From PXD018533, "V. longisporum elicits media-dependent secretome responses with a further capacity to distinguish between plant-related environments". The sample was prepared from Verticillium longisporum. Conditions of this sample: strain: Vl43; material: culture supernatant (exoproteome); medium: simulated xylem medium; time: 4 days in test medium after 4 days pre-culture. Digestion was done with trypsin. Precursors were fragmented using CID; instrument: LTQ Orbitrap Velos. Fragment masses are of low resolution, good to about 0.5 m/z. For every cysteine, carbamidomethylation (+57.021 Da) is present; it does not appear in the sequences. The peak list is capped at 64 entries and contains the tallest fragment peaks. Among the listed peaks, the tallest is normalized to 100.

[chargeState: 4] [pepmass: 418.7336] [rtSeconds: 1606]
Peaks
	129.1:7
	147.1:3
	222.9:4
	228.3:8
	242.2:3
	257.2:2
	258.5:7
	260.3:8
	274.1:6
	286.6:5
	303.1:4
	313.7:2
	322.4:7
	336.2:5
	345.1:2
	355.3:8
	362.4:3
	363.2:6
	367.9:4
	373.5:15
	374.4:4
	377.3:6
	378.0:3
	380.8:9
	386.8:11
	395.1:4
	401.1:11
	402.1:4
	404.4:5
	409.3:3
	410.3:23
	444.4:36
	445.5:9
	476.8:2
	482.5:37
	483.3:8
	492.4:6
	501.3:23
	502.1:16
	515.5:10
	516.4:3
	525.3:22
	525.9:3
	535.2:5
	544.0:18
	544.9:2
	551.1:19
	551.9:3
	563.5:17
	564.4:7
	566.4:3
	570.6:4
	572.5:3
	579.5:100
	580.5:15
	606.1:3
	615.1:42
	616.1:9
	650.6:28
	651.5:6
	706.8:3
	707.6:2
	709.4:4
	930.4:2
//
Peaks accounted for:
mz,ion
260.3,y2
373.5,y3
444.4,y4
515.5,y5
501.3,y10²⁺
551.1,y11²⁺
482.5,y14³⁺
525.3,y15³⁺
228.3,b2
544.0,b10²⁺
579.5,b11²⁺
386.8,b11³⁺
615.1,b12²⁺
410.3,b12³⁺
650.6,b13²⁺
374.4,y3 13C
445.5,y4 13C
516.4,y5 13C
Top candidate: VKPSCVGKDDAAAILK
Confidence: secure, 99%
Mods: only the fixed ones
Formula: C72H126N20O23S
Theoretical neutral mass: 1670.9025 Da
Precursor error: +1.6 ppm
Share of listed intensity explained: 63%
Cleavages seen: 9 of 15
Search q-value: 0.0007
Precursor neutral mass: 1670.905 Da
Stretches of unproven order: P3-C5, G7-D10, L15-K16